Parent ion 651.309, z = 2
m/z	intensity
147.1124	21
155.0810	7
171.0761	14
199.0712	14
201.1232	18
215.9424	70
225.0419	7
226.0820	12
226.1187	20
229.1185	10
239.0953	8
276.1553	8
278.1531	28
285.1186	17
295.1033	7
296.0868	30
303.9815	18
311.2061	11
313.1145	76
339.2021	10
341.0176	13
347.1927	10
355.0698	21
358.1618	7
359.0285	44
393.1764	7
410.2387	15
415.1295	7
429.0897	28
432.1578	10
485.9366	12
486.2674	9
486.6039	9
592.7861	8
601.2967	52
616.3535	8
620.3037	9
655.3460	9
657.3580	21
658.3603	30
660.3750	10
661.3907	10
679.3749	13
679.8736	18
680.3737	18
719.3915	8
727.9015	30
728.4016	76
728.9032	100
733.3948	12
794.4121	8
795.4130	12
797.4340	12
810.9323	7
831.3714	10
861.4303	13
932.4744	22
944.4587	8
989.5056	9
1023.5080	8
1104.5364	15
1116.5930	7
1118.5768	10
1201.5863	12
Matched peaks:
831.3714 y6
944.4587 y7 +L
229.1185 b2 +DL
358.1618 b3 +E
201.1232 a2
Call: DLELEQFHDR
Estimated probability: 0.90
Modified residues: none | Calculated mass: 1300.6048 Da | Backbone bonds with an ion: 3 of 9 | From protein: Calmegin (clgn, Q08BY9) | Neutral mass: 1300.603 Da | Residues the ladder does not order: D1-L2, E5-R10

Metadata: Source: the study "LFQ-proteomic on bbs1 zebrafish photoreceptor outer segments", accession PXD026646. Sampled organism(s): Danio rerio. Recorded for this sample: material: photoreceptor outer segments (retina); genotype: bbs1 knockout; time: adult, 5 months; extract: sucrose gradient enriched outer segments. Cleavage enzyme: trypsin. Fragmentation: HCD; instrument: Q Exactive HF.